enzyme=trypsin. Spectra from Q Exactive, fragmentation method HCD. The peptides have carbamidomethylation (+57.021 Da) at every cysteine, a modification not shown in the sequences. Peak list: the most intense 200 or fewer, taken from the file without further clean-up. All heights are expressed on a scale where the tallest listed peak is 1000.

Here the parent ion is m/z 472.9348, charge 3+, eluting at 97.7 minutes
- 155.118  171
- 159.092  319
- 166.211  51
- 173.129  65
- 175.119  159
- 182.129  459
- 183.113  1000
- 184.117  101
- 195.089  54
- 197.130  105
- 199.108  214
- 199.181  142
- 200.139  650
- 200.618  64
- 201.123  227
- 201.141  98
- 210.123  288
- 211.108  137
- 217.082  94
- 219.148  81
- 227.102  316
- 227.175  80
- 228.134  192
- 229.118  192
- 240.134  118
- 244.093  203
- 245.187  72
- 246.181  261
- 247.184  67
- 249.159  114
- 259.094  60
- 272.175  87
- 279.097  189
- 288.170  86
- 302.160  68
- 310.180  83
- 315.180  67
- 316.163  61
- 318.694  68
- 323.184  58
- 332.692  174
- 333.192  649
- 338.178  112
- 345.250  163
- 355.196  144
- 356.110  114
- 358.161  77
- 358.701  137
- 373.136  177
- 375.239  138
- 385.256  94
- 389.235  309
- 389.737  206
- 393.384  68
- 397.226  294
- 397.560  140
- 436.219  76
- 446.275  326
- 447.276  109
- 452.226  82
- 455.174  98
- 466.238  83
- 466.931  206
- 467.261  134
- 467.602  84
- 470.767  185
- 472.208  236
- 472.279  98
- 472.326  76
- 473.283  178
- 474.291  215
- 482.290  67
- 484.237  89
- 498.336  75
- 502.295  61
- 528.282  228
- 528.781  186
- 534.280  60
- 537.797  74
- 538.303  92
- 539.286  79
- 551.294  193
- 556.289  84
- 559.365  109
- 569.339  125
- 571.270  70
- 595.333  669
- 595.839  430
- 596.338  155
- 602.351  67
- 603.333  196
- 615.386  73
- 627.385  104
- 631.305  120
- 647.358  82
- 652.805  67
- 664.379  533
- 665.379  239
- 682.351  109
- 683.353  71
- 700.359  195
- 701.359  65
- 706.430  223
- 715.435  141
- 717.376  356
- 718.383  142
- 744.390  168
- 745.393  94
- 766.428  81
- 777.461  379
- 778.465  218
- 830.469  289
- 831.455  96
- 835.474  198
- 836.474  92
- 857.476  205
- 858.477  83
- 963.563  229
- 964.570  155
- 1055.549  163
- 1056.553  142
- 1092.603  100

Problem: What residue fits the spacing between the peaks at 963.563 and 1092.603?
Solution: The observed gap, 129.040, agrees with the residue mass of glutamate (E), 129.043.

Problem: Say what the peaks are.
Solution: imm(W) 159.092, a2 200.139, a2 isotope 201.141, b2-H2O 210.123, b2-NH3 211.108, b2 228.134, y2-H2O 315.180, y2-NH3 316.163, y2 333.192, PEK internal 355.196, y9³⁺ 397.226, y9³⁺ isotope 397.560, b4-H2O 436.219, y3 446.275, y3 isotope 447.276, precursor-H2O³⁺ 466.931, precursor-H2O³⁺ isotope 467.261, y7²⁺ 482.290, PEKE internal 484.237, y8-H2O²⁺ 537.797, y8-NH3²⁺ 538.303, y4 559.365, y9²⁺ 595.333, y9²⁺ isotope 595.839, y9²⁺ 2nd isotope 596.338, PEKEF internal 631.305, y5 706.430, PEKEFI internal 744.390, PEKEFI internal isotope 745.393, y6 835.474, y6 isotope 836.474, y7 963.563, y7 isotope 964.570, y8 1092.603

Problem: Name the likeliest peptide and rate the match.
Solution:
* QVPEKEFIIWK, probability 99%
Probably co-isolated: KGHEVLLYDINEEVVK [z=4] - y2 246.181, b3 323.184, y3 345.250, b4 452.226, y4 474.291, b5 551.294, y5 603.333, b6 664.379, y6 717.376, b7 777.461, b9 1055.549